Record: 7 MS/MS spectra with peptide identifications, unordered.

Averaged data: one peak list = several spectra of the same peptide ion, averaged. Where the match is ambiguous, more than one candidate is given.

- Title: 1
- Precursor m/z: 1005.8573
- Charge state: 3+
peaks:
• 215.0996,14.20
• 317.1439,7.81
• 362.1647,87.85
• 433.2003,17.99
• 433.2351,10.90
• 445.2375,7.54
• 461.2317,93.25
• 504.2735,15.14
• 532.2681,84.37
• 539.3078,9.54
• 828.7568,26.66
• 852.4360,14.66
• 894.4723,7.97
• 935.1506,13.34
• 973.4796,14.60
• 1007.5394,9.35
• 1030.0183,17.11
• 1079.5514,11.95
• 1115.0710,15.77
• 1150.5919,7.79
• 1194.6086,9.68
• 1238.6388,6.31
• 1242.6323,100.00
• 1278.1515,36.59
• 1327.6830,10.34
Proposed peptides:
1. DVFVAPSAAVIGDVEIGHGSSIWYGSILR [0.90]
Modified residues: none | Elemental formula: C138H211N35O41 | Theoretical neutral mass: 3014.5502 Da
Marked peaks: 894.4723 is y7 | 1007.5394 is y8 | 504.2735 is y8++ | 1238.6388 is y11 | 973.4796 is y18++ | 1030.0183 is y19++ | 1079.5514 is y20++ | 1115.0710 is y21++ | 1150.5919 is y22++ | 1278.1515 is y25++ | 1327.6830 is y26++ | 215.0996 is b2 | 362.1647 is b3 | 461.2317 is b4 | 532.2681 is b5 | 1242.6323 is b13 | 433.2351 is a4 | 539.3078 is int(PSAAVI)

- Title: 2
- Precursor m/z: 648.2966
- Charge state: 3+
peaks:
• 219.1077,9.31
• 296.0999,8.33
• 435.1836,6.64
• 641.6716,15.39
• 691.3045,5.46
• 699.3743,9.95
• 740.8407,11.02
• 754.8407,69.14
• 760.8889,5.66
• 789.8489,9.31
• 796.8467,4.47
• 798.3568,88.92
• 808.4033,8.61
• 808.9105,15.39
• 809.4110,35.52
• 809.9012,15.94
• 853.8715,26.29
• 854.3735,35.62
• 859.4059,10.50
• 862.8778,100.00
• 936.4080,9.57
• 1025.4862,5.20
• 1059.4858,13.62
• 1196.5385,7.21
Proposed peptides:
1. AFESPNTHAEC[+57.0215]FTYLR [0.99]
Modified residues: carbamidomethylation on C11 | Elemental formula: C86H123N23O27S | Theoretical neutral mass: 1941.8679 Da
Marked peaks: 699.3743 is y5 | 859.4059 is y6 | 1059.4858 is y8 | 1196.5385 is y9 | 754.8407 is y12++ | 798.3568 is y13++ | 862.8778 is y14++ | 936.4080 is y15++ | 219.1077 is b2 | 435.1836 is b4 | 789.8489 is y13-NH3++ | 853.8715 is y14-H2O++ | 854.3735 is y14-NH3++

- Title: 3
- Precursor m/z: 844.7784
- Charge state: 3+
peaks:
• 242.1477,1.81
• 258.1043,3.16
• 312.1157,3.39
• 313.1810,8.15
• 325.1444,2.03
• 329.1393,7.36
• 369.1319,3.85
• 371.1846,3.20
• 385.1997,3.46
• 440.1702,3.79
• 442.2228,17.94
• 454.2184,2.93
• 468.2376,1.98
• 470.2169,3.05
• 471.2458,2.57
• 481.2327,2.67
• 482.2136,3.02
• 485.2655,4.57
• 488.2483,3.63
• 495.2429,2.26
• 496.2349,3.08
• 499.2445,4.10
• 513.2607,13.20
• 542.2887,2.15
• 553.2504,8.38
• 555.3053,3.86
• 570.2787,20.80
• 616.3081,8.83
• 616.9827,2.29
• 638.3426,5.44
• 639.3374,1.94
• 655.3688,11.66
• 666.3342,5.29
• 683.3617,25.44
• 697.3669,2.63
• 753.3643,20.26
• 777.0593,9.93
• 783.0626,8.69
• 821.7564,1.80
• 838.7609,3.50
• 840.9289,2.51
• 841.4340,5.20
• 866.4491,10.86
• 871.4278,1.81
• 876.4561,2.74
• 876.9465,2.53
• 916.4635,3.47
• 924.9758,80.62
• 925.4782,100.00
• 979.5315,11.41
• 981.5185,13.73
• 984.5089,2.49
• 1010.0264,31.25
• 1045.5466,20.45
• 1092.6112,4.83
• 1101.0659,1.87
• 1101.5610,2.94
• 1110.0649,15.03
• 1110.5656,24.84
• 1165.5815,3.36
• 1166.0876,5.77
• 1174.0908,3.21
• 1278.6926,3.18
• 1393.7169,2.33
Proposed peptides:
1. ALQ[+0.9840]EAGLPASSIDWLLLHQANQR [0.99]
Modified residues: deamidation on Q3 | Elemental formula: C112H178N32O35 | Theoretical neutral mass: 2531.3132 Da
Marked peaks: 488.2483 is y4 | 616.3081 is y5 | 753.3643 is y6 | 866.4491 is y7 | 979.5315 is y8 | 1092.6112 is y9 | 1278.6926 is y10 | 1393.7169 is y11 | 697.3669 is y11++ | 840.9289 is y14++ | 876.4561 is y15++ | 924.9758 is y16++ | 981.5185 is y17++ | 1010.0264 is y18++ | 1045.5466 is y19++ | 1110.0649 is y20++ | 916.4635 is y16-NH3++ | 1101.0659 is y20-H2O++ | 1101.5610 is y20-NH3++ | 1165.5815 is y21-H2O++ | 496.2349 is b5-H2O | 553.2504 is b6-H2O | 666.3342 is b7-H2O | 838.7609 is parent-H2O+++ | 242.1477 is int(AGL) | 258.1043 is int(EAG) | 371.1846 is int(EAGL) | 876.9465 is y15++ M+1 | 925.4782 is y16++ M+1 | 1110.5656 is y20++ M+1 | 1166.0876 is y21-H2O++ M+1

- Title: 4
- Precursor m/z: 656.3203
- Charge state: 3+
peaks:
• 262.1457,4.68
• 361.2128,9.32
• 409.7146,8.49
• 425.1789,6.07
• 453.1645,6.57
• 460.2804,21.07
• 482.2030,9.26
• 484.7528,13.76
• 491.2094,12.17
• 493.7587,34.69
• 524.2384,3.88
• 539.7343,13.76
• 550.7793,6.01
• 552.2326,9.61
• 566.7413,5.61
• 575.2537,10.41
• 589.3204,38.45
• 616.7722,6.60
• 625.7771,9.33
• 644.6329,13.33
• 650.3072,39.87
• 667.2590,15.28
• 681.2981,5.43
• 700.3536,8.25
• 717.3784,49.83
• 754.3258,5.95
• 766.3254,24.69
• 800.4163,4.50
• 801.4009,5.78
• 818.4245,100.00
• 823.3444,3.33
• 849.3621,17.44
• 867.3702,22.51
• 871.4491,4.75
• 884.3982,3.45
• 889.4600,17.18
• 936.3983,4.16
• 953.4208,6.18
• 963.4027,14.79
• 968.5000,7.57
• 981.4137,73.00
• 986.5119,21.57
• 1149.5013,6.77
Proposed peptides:
1. ADEHVDVTNPATQEVVSR [0.99]
Modified residues: none | Elemental formula: C81H131N25O32 | Theoretical neutral mass: 1965.9392 Da
Marked peaks: 262.1457 is y2 | 361.2128 is y3 | 460.2804 is y4 | 589.3204 is y5 | 717.3784 is y6 | 818.4245 is y7 | 409.7146 is y7++ | 889.4600 is y8 | 986.5119 is y9 | 493.7587 is y9++ | 550.7793 is y10++ | 453.1645 is b4 | 552.2326 is b5 | 667.2590 is b6 | 766.3254 is b7 | 867.3702 is b8 | 981.4137 is b9 | 491.2094 is b9++ | 539.7343 is b10++ | 1149.5013 is b11 | 575.2537 is b11++ | 625.7771 is b12++ | 754.3258 is b14++ | 700.3536 is y6-NH3 | 800.4163 is y7-H2O | 801.4009 is y7-NH3 | 871.4491 is y8-H2O | 968.5000 is y9-H2O | 484.7528 is y9-H2O++ | 849.3621 is b8-H2O | 963.4027 is b9-H2O | 482.2030 is b9-H2O++ | 566.7413 is b11-NH3++ | 616.7722 is b12-H2O++ | 681.2981 is b13-NH3++ | 524.2384 is a5 | 953.4208 is a9 | 650.3072 is parent-H2O+++

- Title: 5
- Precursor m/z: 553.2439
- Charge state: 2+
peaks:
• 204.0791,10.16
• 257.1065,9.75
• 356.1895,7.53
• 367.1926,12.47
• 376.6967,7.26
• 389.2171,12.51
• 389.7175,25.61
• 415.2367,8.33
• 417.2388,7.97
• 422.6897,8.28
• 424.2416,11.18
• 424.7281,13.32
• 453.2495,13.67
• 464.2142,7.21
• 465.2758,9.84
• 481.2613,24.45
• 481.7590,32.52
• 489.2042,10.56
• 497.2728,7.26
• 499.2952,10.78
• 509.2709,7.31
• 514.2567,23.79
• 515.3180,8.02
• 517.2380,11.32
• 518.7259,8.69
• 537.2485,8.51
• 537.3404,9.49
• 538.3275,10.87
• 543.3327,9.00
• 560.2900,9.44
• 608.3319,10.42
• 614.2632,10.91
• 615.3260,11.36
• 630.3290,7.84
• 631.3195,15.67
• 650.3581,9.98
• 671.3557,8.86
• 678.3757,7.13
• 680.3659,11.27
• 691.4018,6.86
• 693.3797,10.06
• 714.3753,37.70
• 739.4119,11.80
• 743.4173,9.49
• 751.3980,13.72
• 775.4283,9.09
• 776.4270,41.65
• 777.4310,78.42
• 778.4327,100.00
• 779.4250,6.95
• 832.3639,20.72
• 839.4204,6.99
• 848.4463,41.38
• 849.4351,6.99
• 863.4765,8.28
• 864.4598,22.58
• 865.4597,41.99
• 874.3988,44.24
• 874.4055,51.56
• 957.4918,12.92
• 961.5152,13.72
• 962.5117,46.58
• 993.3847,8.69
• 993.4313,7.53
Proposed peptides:
1. AC[+57.0215]C[+57.0215]SLFGYK [0.90]
Modified residues: carbamidomethylation on C2 and carbamidomethylation on C3 | Elemental formula: C48H72N12O14S2 | Theoretical neutral mass: 1104.4732 Da
Marked peaks: 367.1926 is y3 | 514.2567 is y4 | 714.3753 is y6 | 874.4055 is y7 | 204.0791 is a2

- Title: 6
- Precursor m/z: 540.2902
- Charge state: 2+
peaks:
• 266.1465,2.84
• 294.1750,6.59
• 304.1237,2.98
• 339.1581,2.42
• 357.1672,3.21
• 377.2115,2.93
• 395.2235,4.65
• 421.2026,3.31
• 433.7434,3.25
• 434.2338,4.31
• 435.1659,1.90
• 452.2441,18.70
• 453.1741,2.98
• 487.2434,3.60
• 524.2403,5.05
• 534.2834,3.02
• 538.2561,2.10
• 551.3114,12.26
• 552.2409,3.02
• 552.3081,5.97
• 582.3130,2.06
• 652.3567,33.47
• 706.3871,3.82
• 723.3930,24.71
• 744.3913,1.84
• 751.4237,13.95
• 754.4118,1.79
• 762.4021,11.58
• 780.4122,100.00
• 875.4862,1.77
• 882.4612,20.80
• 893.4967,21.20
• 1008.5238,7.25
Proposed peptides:
1. ADLGATVGTFK [0.99]
Modified residues: none | Elemental formula: C48H78N12O16 | Theoretical neutral mass: 1078.5659 Da
Marked peaks: 294.1750 is y2 | 395.2235 is y3 | 452.2441 is y4 | 551.3114 is y5 | 652.3567 is y6 | 723.3930 is y7 | 780.4122 is y8 | 893.4967 is y9 | 1008.5238 is y10 | 377.2115 is y3-H2O | 434.2338 is y4-H2O | 534.2834 is y5-NH3 | 762.4021 is y8-H2O | 875.4862 is y9-H2O | 339.1581 is b4-H2O | 357.1672 is int(DLGA) | 552.3081 is y5 M+1

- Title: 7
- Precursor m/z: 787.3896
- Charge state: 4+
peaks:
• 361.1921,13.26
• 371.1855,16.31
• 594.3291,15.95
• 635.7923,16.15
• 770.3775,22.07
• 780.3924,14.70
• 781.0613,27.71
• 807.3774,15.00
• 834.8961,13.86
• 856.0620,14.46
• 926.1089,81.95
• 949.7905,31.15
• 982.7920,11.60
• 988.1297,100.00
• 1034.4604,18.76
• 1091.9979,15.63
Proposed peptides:
1. ALDAPIFHVNGDDLEAVVHVC[+57.0215]ELAAEWR [0.90]
Modified residues: carbamidomethylation on C21 | Elemental formula: C140H212N38O43S | Theoretical neutral mass: 3145.5291 Da
Marked peaks: 361.1921 is y2 | 1034.4604 is y8 | 635.7923 is y10++ | 770.3775 is y13++ | 834.8961 is y14++ | 1091.9979 is y19++ | 856.0620 is y22+++ | 926.1089 is y24+++ | 949.7905 is y25+++ | 988.1297 is y26+++ | 371.1855 is b4 | 594.3291 is int(PIFHV)

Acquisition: Organism: Zea mays. Fragmentation by CID.